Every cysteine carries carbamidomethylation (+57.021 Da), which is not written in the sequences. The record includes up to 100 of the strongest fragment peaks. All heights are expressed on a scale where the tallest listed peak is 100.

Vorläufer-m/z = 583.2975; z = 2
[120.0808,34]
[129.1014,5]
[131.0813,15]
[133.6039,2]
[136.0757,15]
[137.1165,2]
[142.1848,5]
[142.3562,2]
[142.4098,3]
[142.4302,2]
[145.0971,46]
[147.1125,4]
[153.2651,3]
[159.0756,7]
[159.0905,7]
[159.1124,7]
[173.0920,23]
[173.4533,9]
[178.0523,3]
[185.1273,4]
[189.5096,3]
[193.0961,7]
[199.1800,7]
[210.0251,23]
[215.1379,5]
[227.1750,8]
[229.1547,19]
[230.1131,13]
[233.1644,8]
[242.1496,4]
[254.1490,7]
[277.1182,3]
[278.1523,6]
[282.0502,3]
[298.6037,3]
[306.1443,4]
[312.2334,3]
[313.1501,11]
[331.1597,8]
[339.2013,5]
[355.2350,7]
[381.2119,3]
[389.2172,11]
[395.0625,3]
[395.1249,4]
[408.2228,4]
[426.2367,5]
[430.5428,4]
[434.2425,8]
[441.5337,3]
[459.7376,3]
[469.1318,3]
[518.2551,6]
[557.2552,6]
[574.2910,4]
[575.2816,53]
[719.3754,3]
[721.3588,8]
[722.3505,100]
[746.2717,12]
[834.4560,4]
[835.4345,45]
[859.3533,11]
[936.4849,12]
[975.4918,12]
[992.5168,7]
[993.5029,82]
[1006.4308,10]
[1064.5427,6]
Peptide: TAGTLFGEGFR(+10)
Probability correct: 99%
Modifications: a heavy SILAC label on R11 | Chemical formula: C46[13C]6H78N10[15N]4O16 | Cleavages seen: 9 of 10 | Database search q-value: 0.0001 | Precursor neutral mass: 1164.580 Da | Order not shown by the fragments: G9-F10
Fragment matches:
y1: 185.1273
y3: 389.2172
y4: 518.2551
y5: 575.2816
y6: 722.3505
y7: 835.4345
y8: 936.4849
y9: 993.5029
y10: 1064.5427
b2: 173.0920
b3: 230.1131
b4: 331.1597
y8-18^2: 459.7376
y9-18: 975.4918
b4-18: 313.1501
b5-18: 426.2367
a2: 145.0971
p-18^2: 574.2910
internal GT-28: 131.0813
internal GT: 159.0756
internal TL: 215.1379
F immonium: 120.0808

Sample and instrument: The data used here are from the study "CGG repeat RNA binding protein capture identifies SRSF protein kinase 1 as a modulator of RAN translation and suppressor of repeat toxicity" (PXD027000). Taxonomy: Homo sapiens. Experimental condition: strain: HEK293T; material: cells; extract: FLAG pull-down of PP7-tagged RNA. Peptides were generated by digestion with trypsin. Fragmentation was carried out by HCD, with Orbitrap Fusion as the instrument.